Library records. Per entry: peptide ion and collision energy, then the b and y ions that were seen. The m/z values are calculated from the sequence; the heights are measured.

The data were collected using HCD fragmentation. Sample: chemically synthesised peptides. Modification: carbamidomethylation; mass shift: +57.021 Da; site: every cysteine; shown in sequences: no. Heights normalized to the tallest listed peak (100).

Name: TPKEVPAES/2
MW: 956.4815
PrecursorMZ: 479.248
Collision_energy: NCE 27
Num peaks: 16
106.050 33 y1
199.108 5 b2
235.092 19 y2
306.130 3 y3
326.687 23 b6++
362.205 33 b7++
403.182 29 y4
426.727 100 b8++
428.724 5 y8++
456.245 8 b4
555.314 64 b5
652.366 7 b6
723.404 88 b7
759.388 2 y7
852.446 36 b8
856.441 2 y8

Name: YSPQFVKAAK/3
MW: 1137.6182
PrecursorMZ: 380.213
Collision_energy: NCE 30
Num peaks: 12
145.097 9 y3++
147.113 66 y1
218.150 26 y2
251.103 31 b2
289.187 47 y3
332.213 3 y6++
396.242 5 y7++
444.769 100 y8++
488.285 35 y9++
516.350 35 y5
663.419 93 y6
791.477 37 y7

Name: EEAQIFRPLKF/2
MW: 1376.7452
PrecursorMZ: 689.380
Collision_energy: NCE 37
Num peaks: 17
166.086 16 y1
259.092 51 b2
294.181 29 y2
330.130 12 b3
458.188 12 b4
460.789 2 y7++
504.318 16 y4
560.337 2 y9++
571.272 4 b5
660.419 31 y5
807.488 100 y6
874.442 9 b7
920.572 88 y7
971.495 2 b8
1048.630 43 y8
1084.579 11 b9
1119.667 48 y9

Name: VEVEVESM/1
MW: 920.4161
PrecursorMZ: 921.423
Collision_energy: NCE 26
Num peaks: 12
150.058 1 y1
229.118 41 b2
237.090 10 y2
328.187 38 b3
366.133 5 y3
457.229 100 b4
465.201 9 y4
556.298 48 b5
594.244 7 y5
685.340 31 b6
693.312 6 y6
772.372 12 b7

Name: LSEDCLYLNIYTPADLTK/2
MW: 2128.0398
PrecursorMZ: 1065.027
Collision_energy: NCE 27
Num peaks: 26
147.113 4 y1
201.123 5 b2
248.160 9 y2
330.166 2 b3
361.245 8 y3
445.193 9 b4
476.271 8 y4
547.309 2 y5
605.224 16 b5
644.361 100 y6
718.308 12 b6
745.409 44 y7
881.371 18 b7
908.472 65 y8
994.455 7 b8
1021.556 27 y9
1108.498 10 b9
1135.599 62 y10
1221.582 11 b10
1248.683 49 y11
1384.645 2 b11
1411.747 39 y12
1485.693 2 b12
1524.831 9 y13
1684.861 3 y14
1799.888 2 y15

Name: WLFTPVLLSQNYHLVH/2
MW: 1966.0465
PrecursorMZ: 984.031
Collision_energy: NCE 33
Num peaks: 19
156.077 100 y1
255.145 40 y2
300.171 81 b2
368.229 6 y3
447.239 22 b3
505.288 13 y4
548.287 7 b4
612.330 4 y10++
668.352 7 y5
710.391 20 y12++
760.915 4 y13++
782.394 10 y6
910.453 12 y7
997.485 29 y8
1110.569 26 y9
1223.653 18 y10
1322.722 4 y11
1419.774 64 y12
1667.890 7 y14

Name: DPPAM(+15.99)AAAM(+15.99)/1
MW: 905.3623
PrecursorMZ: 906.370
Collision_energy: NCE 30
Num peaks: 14
166.053 9 y1
213.087 17 b2
237.090 16 y2
308.127 16 y3
310.140 23 b3
379.165 9 y4
381.177 55 b4
526.200 23 y5
528.212 45 b5
599.249 77 b6
670.286 100 b7
694.290 35 y7
741.324 94 b8
791.343 25 y8

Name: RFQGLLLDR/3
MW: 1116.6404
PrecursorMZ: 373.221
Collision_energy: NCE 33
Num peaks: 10
175.119 81 y1
216.621 12 b3++
290.146 25 y2
304.177 18 b2
403.230 67 y3
432.235 13 b3
489.257 100 b4
516.314 66 y4
602.341 33 b5
686.420 4 y6

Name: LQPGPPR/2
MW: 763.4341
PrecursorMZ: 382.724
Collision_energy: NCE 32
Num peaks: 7
175.119 2 y1
242.150 11 b2
262.153 16 y5++
272.172 2 y2
369.224 7 y3
426.246 14 y4
523.299 100 y5

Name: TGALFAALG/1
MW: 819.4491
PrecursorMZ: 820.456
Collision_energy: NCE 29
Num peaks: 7
230.114 14 b3
343.198 15 b4
478.266 9 y5
490.266 24 b5
561.303 40 b6
632.340 100 b7
745.424 80 b8

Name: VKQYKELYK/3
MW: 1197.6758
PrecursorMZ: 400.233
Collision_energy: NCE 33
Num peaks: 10
147.113 100 y1
228.171 16 b2
310.176 69 y2
356.229 14 b3
423.260 26 y3
550.311 36 y8++
552.303 41 y4
680.398 24 y5
843.461 43 y6
971.520 20 y7

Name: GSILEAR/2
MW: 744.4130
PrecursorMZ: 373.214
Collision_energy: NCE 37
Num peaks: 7
145.061 9 b2
175.119 55 y1
246.156 99 y2
258.145 11 b3
375.199 52 y3
488.283 100 y4
601.367 16 y5

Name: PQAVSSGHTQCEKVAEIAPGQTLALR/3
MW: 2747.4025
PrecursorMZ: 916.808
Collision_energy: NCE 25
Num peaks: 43
175.119 2 y1
226.119 18 b2
297.156 16 b3
359.240 1 y3
396.224 11 b4
428.256 5 y8++
463.775 2 y9++
483.256 2 b5
577.256 1 b11++
641.778 3 b12++
701.430 1 y6
705.825 18 b13++
733.938 3 y14++
755.359 27 b14++
758.452 4 y7
764.369 5 b8
790.878 23 b15++
855.399 31 b16++
855.505 100 y8
865.416 3 b9
878.475 2 y16++
911.941 40 b17++
926.542 48 y9
942.504 2 y17++
947.460 64 b18++
993.028 5 y18++
993.475 2 b10
995.986 2 b19++
1039.626 20 y10
1061.557 2 y19++
1090.068 4 y20++
1133.584 6 y21++
1153.505 2 b11
1168.668 14 y11
1177.100 23 y22++
1226.634 10 y23++
1239.706 25 y12
1262.153 23 y24++
1282.548 5 b12
1326.182 1 y25++
1338.774 9 y13
1410.643 2 b13
1466.869 1 y14